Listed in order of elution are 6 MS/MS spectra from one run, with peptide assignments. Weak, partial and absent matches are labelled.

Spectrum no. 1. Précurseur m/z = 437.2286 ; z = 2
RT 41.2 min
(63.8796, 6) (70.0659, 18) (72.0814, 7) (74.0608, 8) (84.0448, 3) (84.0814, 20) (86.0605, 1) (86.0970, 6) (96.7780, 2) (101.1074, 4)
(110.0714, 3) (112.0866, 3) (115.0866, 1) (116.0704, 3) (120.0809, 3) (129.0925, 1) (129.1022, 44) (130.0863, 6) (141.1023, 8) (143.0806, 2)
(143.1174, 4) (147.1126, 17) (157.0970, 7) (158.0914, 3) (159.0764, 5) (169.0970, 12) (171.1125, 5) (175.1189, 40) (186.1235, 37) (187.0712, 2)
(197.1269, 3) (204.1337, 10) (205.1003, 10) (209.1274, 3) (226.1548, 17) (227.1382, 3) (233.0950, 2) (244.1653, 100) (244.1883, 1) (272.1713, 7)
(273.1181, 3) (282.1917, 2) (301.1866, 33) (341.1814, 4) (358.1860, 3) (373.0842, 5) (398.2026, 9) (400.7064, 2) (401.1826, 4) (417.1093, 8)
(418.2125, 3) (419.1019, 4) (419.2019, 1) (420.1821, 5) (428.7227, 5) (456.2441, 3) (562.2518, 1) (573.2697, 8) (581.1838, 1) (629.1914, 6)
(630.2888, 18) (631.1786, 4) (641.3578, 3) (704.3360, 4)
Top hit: unidentified

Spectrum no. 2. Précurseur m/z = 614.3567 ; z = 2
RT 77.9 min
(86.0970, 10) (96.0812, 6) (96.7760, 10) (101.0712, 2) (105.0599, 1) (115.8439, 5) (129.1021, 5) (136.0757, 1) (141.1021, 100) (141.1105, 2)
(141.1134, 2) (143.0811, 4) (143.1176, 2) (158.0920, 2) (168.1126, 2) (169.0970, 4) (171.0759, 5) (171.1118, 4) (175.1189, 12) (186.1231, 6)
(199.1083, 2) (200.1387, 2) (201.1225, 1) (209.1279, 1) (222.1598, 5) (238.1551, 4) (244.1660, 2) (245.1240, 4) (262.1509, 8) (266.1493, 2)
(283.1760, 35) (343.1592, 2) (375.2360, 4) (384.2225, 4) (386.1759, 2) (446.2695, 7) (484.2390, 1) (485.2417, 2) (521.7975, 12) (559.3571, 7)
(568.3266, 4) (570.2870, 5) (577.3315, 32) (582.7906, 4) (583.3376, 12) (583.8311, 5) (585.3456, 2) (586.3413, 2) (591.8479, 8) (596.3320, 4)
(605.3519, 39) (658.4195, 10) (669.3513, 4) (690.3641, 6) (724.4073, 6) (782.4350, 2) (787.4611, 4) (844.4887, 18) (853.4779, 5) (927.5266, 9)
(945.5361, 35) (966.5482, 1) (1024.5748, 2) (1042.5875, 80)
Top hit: K[Carbamidomethyl]PTGEVLAISR
P(correct): 0.45
Other possibilities: [Carbamidomethyl]-KPTGEVLAISR [0.45]
Localization is not certain.
Labelled peaks, assuming the first:
(86.0970, 10) [immonium L/I] (96.0812, 6) [?] (96.7760, 10) [?] (101.0712, 2) [?] (105.0599, 1) [?] (115.8439, 5) [?] (129.1021, 5) [?] (136.0757, 1) [?] (141.1021, 100) [?] (141.1105, 2) [?]
(141.1134, 2) [?] (143.0811, 4) [?] (143.1176, 2) [?] (158.0920, 2) [y1-17] (168.1126, 2) [?] (169.0970, 4) [?] (171.0759, 5) [?] (171.1118, 4) [internal PT-28] (175.1189, 12) [y1] (186.1231, 6) [?]
(199.1083, 2) [internal PT] (200.1387, 2) [?] (201.1225, 1) [internal IS] (209.1279, 1) [?] (222.1598, 5) [?] (238.1551, 4) [?] (244.1660, 2) [?] (245.1240, 4) [y2-17] (262.1509, 8) [y2] (266.1493, 2) [b2-17]
(283.1760, 35) [b2] (343.1592, 2) [?] (375.2360, 4) [y3] (384.2225, 4) [b3] (386.1759, 2) [?] (446.2695, 7) [y4] (484.2390, 1) [internal PTGEV] (485.2417, 2) [?] (521.7975, 12) [y10^2] (559.3571, 7) [y5]
(568.3266, 4) [?] (570.2870, 5) [b5] (577.3315, 32) [?] (582.7906, 4) [?] (583.3376, 12) [?] (583.8311, 5) [?] (585.3456, 2) [?] (586.3413, 2) [?] (591.8479, 8) [?] (596.3320, 4) [?]
(605.3519, 39) [precursor-18^2] (658.4195, 10) [y6] (669.3513, 4) [b6] (690.3641, 6) [?] (724.4073, 6) [?] (782.4350, 2) [b7] (787.4611, 4) [y7] (844.4887, 18) [y8] (853.4779, 5) [b8] (927.5266, 9) [y9-18]
(945.5361, 35) [y9] (966.5482, 1) [b9] (1024.5748, 2) [y10-18] (1042.5875, 80) [y10]

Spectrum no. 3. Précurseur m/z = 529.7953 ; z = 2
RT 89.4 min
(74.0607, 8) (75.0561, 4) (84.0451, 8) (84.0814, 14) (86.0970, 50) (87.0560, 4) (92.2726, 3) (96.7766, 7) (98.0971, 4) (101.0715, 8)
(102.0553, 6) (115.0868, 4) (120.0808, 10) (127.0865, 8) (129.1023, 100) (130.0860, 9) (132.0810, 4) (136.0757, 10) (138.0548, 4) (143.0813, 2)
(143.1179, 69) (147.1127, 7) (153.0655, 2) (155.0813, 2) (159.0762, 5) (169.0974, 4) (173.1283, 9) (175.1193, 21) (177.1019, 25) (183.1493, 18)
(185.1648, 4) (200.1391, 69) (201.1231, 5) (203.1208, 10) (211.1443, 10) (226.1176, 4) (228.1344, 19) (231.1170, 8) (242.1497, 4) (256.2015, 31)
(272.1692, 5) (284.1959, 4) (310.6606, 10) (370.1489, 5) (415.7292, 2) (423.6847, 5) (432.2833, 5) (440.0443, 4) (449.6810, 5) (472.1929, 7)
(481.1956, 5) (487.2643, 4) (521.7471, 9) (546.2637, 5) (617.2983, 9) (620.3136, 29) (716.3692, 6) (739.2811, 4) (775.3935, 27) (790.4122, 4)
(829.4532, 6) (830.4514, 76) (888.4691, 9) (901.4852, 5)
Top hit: [Carbamidomethyl]-ILGNGDLTAK
P(correct): 0.40
Other possibilities: anything else [0.60]
Labelled peaks:
(74.0607, 8) [immonium T] (75.0561, 4) [?] (84.0451, 8) [?] (84.0814, 14) [immonium K-17] (86.0970, 50) [immonium L/I] (87.0560, 4) [immonium N] (92.2726, 3) [?] (96.7766, 7) [?] (98.0971, 4) [?] (101.0715, 8) [?]
(102.0553, 6) [?] (115.0868, 4) [?] (120.0808, 10) [?] (127.0865, 8) [?] (129.1023, 100) [y1-18] (130.0860, 9) [y1-17] (132.0810, 4) [?] (136.0757, 10) [?] (138.0548, 4) [?] (143.0813, 2) [?]
(143.1179, 69) [a1] (147.1127, 7) [y1] (153.0655, 2) [?] (155.0813, 2) [?] (159.0762, 5) [?] (169.0974, 4) [?] (173.1283, 9) [?] (175.1193, 21) [?] (177.1019, 25) [?] (183.1493, 18) [?]
(185.1648, 4) [?] (200.1391, 69) [y2-18] (201.1231, 5) [y2-17] (203.1208, 10) [?] (211.1443, 10) [?] (226.1176, 4) [?] (228.1344, 19) [?] (231.1170, 8) [?] (242.1497, 4) [?] (256.2015, 31) [a2]
(272.1692, 5) [?] (284.1959, 4) [b2] (310.6606, 10) [?] (370.1489, 5) [?] (415.7292, 2) [?] (423.6847, 5) [?] (432.2833, 5) [y4] (440.0443, 4) [?] (449.6810, 5) [?] (472.1929, 7) [?]
(481.1956, 5) [?] (487.2643, 4) [?] (521.7471, 9) [?] (546.2637, 5) [?] (617.2983, 9) [?] (620.3136, 29) [?] (716.3692, 6) [?] (739.2811, 4) [?] (775.3935, 27) [y8] (790.4122, 4) [?]
(829.4532, 6) [?] (830.4514, 76) [?] (888.4691, 9) [y9] (901.4852, 5) [?]

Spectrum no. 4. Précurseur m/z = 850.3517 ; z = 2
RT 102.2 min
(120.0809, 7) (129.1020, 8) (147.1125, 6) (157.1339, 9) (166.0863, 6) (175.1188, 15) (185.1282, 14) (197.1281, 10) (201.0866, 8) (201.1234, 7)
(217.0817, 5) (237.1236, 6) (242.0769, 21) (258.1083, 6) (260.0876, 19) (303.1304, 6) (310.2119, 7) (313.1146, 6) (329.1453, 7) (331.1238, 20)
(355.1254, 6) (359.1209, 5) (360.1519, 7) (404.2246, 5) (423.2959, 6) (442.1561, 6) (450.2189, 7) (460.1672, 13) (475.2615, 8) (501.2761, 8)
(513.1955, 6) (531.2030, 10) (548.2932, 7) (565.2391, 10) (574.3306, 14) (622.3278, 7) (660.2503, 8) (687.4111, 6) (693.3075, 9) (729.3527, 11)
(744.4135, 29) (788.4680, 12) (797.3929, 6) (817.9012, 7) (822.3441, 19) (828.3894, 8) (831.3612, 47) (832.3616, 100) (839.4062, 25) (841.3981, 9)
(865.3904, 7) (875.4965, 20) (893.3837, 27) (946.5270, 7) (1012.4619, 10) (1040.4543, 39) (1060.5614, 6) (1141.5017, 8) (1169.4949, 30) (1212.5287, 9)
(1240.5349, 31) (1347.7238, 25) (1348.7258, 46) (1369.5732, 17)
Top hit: DSGAEAEFAEQS[Formyl]SESK
P(correct): 0.80
Other possibilities: anything else [0.20]
Labelled peaks:
(120.0809, 7) [immonium F] (129.1020, 8) [y1-18] (147.1125, 6) [y1] (157.1339, 9) [?] (166.0863, 6) [?] (175.1188, 15) [?] (185.1282, 14) [?] (197.1281, 10) [?] (201.0866, 8) [?] (201.1234, 7) [?]
(217.0817, 5) [?] (237.1236, 6) [?] (242.0769, 21) [b3-18] (258.1083, 6) [internal GAE] (260.0876, 19) [b3] (303.1304, 6) [a4] (310.2119, 7) [?] (313.1146, 6) [b4-18] (329.1453, 7) [internal AEQ] (331.1238, 20) [b4]
(355.1254, 6) [?] (359.1209, 5) [?] (360.1519, 7) [?] (404.2246, 5) [?] (423.2959, 6) [?] (442.1561, 6) [b5-18] (450.2189, 7) [y4] (460.1672, 13) [b5] (475.2615, 8) [?] (501.2761, 8) [?]
(513.1955, 6) [b6-18] (531.2030, 10) [b6] (548.2932, 7) [?] (565.2391, 10) [y5] (574.3306, 14) [?] (622.3278, 7) [?] (660.2503, 8) [b7] (687.4111, 6) [?] (693.3075, 9) [y6] (729.3527, 11) [?]
(744.4135, 29) [?] (788.4680, 12) [?] (797.3929, 6) [?] (817.9012, 7) [?] (822.3441, 19) [y7] (828.3894, 8) [?] (831.3612, 47) [?] (832.3616, 100) [?] (839.4062, 25) [?] (841.3981, 9) [?]
(865.3904, 7) [?] (875.4965, 20) [?] (893.3837, 27) [y8] (946.5270, 7) [?] (1012.4619, 10) [?] (1040.4543, 39) [y9] (1060.5614, 6) [?] (1141.5017, 8) [?] (1169.4949, 30) [y10] (1212.5287, 9) [?]
(1240.5349, 31) [y11] (1347.7238, 25) [?] (1348.7258, 46) [?] (1369.5732, 17) [y12]

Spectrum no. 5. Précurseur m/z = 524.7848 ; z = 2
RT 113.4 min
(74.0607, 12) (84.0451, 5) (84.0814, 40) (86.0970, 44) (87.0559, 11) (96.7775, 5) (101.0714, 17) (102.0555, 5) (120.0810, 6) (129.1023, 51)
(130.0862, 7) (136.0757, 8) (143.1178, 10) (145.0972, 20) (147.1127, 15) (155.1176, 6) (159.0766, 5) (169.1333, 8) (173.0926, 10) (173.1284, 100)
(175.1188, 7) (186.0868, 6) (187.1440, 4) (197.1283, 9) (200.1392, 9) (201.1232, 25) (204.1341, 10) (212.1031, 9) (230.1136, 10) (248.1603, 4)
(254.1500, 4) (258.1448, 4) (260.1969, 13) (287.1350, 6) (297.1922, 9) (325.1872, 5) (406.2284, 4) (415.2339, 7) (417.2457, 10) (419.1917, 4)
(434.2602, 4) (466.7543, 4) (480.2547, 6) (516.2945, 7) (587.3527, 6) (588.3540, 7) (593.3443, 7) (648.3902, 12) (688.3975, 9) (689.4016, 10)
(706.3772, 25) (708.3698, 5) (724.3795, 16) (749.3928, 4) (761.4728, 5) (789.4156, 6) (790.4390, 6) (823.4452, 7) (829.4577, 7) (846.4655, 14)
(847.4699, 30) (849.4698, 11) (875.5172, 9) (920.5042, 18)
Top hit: GATIPEGYLK
P(correct): 0.80
Other possibilities: anything else [0.20]
Labelled peaks:
(74.0607, 12) [immonium T] (84.0451, 5) [immonium E-18] (84.0814, 40) [immonium K-17] (86.0970, 44) [immonium L/I] (87.0559, 11) [?] (96.7775, 5) [?] (101.0714, 17) [a2] (102.0555, 5) [immonium E] (120.0810, 6) [?] (129.1023, 51) [y1-18]
(130.0862, 7) [y1-17] (136.0757, 8) [immonium Y] (143.1178, 10) [?] (145.0972, 20) [?] (147.1127, 15) [y1] (155.1176, 6) [?] (159.0766, 5) [?] (169.1333, 8) [?] (173.0926, 10) [?] (173.1284, 100) [?]
(175.1188, 7) [?] (186.0868, 6) [?] (187.1440, 4) [?] (197.1283, 9) [?] (200.1392, 9) [?] (201.1232, 25) [?] (204.1341, 10) [?] (212.1031, 9) [b3-18] (230.1136, 10) [b3] (248.1603, 4) [?]
(254.1500, 4) [?] (258.1448, 4) [?] (260.1969, 13) [y2] (287.1350, 6) [?] (297.1922, 9) [?] (325.1872, 5) [b4-18] (406.2284, 4) [?] (415.2339, 7) [?] (417.2457, 10) [?] (419.1917, 4) [?]
(434.2602, 4) [?] (466.7543, 4) [?] (480.2547, 6) [?] (516.2945, 7) [?] (587.3527, 6) [?] (588.3540, 7) [?] (593.3443, 7) [?] (648.3902, 12) [?] (688.3975, 9) [?] (689.4016, 10) [?]
(706.3772, 25) [y6] (708.3698, 5) [?] (724.3795, 16) [?] (749.3928, 4) [?] (761.4728, 5) [?] (789.4156, 6) [?] (790.4390, 6) [?] (823.4452, 7) [?] (829.4577, 7) [?] (846.4655, 14) [?]
(847.4699, 30) [?] (849.4698, 11) [?] (875.5172, 9) [?] (920.5042, 18) [y8]

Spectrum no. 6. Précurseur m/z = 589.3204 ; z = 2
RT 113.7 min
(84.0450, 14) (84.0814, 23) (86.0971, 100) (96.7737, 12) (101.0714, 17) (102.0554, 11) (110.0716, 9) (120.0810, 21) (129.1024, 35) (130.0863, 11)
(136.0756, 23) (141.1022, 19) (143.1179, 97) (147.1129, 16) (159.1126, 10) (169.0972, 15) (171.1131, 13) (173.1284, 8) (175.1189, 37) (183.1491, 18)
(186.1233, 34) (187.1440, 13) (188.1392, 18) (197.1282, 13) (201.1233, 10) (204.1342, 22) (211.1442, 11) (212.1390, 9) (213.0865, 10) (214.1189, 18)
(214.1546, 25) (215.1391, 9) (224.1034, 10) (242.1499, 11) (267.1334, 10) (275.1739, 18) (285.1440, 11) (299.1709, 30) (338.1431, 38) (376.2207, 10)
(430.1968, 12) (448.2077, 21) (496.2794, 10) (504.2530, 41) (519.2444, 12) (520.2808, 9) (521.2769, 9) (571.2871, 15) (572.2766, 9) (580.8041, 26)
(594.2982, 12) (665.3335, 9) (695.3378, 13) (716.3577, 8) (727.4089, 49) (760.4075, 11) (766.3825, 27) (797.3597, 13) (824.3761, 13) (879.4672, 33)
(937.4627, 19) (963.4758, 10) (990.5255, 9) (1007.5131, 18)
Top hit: [Carbamidomethyl]-IQLTASGGAFR
P(correct): 0.90
Other possibilities: none
Share of listed intensity explained: 36%
Labelled peaks:
(84.0450, 14) [immonium Q-17] (84.0814, 23) [?] (86.0971, 100) [immonium L/I] (96.7737, 12) [?] (101.0714, 17) [immonium Q] (102.0554, 11) [?] (110.0716, 9) [?] (120.0810, 21) [immonium F] (129.1024, 35) [?] (130.0863, 11) [?]
(136.0756, 23) [?] (141.1022, 19) [?] (143.1179, 97) [a1] (147.1129, 16) [?] (159.1126, 10) [?] (169.0972, 15) [?] (171.1131, 13) [b1] (173.1284, 8) [?] (175.1189, 37) [y1] (183.1491, 18) [?]
(186.1233, 34) [?] (187.1440, 13) [?] (188.1392, 18) [?] (197.1282, 13) [?] (201.1233, 10) [?] (204.1342, 22) [?] (211.1442, 11) [?] (212.1390, 9) [?] (213.0865, 10) [?] (214.1189, 18) [?]
(214.1546, 25) [?] (215.1391, 9) [?] (224.1034, 10) [?] (242.1499, 11) [?] (267.1334, 10) [?] (275.1739, 18) [?] (285.1440, 11) [?] (299.1709, 30) [b2] (338.1431, 38) [?] (376.2207, 10) [?]
(430.1968, 12) [?] (448.2077, 21) [?] (496.2794, 10) [b4-17] (504.2530, 41) [?] (519.2444, 12) [?] (520.2808, 9) [?] (521.2769, 9) [?] (571.2871, 15) [?] (572.2766, 9) [?] (580.8041, 26) [precursor-17^2]
(594.2982, 12) [y6] (665.3335, 9) [y7] (695.3378, 13) [?] (716.3577, 8) [?] (727.4089, 49) [?] (760.4075, 11) [?] (766.3825, 27) [y8] (797.3597, 13) [?] (824.3761, 13) [?] (879.4672, 33) [y9]
(937.4627, 19) [?] (963.4758, 10) [?] (990.5255, 9) [?] (1007.5131, 18) [?]

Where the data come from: Sample conditions: organism: Synechococcus; treatment: cyanophage infection. The sample was digested using trypsin. Which instrument and fragmentation? Q Exactive and HCD.